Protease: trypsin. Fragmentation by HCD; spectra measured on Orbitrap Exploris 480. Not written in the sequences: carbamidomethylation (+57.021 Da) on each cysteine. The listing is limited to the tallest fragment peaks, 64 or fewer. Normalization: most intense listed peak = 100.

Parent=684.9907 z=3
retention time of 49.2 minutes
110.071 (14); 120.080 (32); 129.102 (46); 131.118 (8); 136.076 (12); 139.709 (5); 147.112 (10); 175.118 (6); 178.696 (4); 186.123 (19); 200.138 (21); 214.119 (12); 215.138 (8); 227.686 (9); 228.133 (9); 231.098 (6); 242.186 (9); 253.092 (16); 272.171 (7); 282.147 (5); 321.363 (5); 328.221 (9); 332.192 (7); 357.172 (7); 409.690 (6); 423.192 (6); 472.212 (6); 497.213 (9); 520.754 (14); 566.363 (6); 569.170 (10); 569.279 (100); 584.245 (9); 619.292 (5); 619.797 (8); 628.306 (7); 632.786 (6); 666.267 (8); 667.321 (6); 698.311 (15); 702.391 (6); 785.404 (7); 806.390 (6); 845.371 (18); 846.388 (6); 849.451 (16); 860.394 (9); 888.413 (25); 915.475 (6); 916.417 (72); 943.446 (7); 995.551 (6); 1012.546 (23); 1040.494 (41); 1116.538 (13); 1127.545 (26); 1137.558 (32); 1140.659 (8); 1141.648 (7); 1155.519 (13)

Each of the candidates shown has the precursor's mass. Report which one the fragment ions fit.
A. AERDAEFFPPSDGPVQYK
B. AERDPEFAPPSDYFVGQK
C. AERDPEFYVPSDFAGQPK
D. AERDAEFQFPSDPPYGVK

(B)

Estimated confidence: 99%
Annotated peaks: [(120.080, "imm F"), (129.102, "y_1-H2O"), (136.076, "imm Y"), (147.112, "y_1"), (332.192, "y_3"), (423.192, "b_7²⁺"), (472.212, "b_4"), (520.754, "y_9²⁺"), (569.279, "b_5"), (698.311, "b_6"), (845.371, "b_7"), (888.413, "a_8"), (916.417, "b_8"), (943.446, "y_8"), (1040.494, "y_9"), (1137.558, "y_10")]